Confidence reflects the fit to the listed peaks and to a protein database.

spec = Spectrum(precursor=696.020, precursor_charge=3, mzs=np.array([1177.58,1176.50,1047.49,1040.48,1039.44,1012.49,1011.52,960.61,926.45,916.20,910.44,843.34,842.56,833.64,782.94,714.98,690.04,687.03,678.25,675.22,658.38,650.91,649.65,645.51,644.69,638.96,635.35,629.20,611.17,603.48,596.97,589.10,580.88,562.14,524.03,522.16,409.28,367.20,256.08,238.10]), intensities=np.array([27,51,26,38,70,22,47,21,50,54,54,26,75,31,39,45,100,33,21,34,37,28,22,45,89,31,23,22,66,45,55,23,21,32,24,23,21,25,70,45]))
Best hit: R[Label:13C(6)15N(4)]LEGQC[Carbamidomethyl]TALHHDK[Label:13C(6)15N(2)]HETK[Label:13C(6)15N(2)] (almost certain)
Mods: a heavy SILAC label on R1, carbamidomethylation on C6, a heavy SILAC label on K13 and a heavy SILAC label on K17; Molecular formula: C67[13C]18H138N22[15N]8O28S; Explained intensity: 65%; Species: Homo sapiens; Neutral mass: 2085.038 Da; Order not shown by the fragments: L2-E3, G4-A8, H11-D12, H14-E15
Explained peaks:
256.08: y2
367.20: y3-H2O
409.28: b3
522.16: y4
524.03: y8^2
580.88: y9^2
589.10: b10^2
611.17: b15^3
644.69: b16^3
658.38: y5
690.04: parent-H2O^3
714.98: b12^2
782.94: b13^2
842.56: b14-H2O^2
910.44: y7
916.20: b15^2
926.45: b8
960.61: y16^2
1039.44: b9
1040.48: b9 M+1
1047.49: y8
1176.50: b10
1177.58: b10 M+1

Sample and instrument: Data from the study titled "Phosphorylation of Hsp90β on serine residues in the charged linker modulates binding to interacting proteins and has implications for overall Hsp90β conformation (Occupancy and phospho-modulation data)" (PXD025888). Species: Homo sapiens. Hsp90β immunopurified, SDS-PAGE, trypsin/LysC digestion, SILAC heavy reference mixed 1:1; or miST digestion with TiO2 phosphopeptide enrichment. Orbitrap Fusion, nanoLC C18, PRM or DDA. Analysis was carried out on Orbitrap Fusion. Low-resolution MS/MS; allow 0.5 m/z on fragment masses.